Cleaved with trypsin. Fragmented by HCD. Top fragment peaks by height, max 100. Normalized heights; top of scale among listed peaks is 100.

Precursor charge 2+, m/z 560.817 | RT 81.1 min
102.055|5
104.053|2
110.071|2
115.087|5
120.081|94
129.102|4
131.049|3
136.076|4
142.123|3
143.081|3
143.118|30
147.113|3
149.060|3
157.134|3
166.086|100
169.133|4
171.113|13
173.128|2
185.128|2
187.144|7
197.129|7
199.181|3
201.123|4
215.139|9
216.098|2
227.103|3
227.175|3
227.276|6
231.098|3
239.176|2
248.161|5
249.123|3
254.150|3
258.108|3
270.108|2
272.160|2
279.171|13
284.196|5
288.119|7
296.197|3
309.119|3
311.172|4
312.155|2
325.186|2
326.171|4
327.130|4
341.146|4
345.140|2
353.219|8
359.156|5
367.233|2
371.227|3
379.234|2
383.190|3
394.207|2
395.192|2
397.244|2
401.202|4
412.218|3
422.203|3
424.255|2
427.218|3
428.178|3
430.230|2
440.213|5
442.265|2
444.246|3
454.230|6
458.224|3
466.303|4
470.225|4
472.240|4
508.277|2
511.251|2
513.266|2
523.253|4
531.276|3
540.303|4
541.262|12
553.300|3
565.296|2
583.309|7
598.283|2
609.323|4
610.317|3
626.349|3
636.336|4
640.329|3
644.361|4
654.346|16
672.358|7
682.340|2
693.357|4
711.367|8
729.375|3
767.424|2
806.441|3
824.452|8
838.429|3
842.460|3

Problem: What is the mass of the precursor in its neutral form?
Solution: The neutral mass is 1119.619 Da, from (m/z − 1.00728) × 2.

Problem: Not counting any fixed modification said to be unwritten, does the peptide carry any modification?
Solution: No.

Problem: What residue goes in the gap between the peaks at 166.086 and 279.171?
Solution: The difference is 113.085, which corresponds to leucine or isoleucine (L/I), residue mass 113.084.

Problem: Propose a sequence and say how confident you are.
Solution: LTEGASILGLF, probability 0.98

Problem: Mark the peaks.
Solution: E immonium (102.055), F immonium (120.081), internal LG-CO (143.118), y1 (166.086), internal LG (171.113), internal SI-CO (173.128), a2 (187.144), b2-H2O (197.129), internal IL-CO (199.181), internal SI (201.123), b2 (215.139), internal GAS (216.098), internal IL (227.175), internal TE (231.098), internal ASI-H2O (254.150), internal EGA (258.108), internal TEG-H2O (270.108), internal ASI (272.160), y2 (279.171), internal ILG (284.196), internal TEG (288.119), b3-H2O (326.171), internal EGAS (345.140), internal TEGA (359.156), internal SILG (371.227), b4-H2O (383.190), b4 (401.202), a5 (444.246), b5-H2O (454.230), b5 (472.240), b6-H2O (541.262), a7 (644.361), b7-H2O (654.346), b7 (672.358), b8-H2O (767.424), b9-H2O (824.452), b9 (842.460)

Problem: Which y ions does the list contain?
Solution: y1 and y2.

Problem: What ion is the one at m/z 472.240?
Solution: Peak m/z 472.240 -> b5: the first 5 residues (LTEGA), charge 1+.

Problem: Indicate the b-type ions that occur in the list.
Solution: b2, b4, b5, b7 and b9.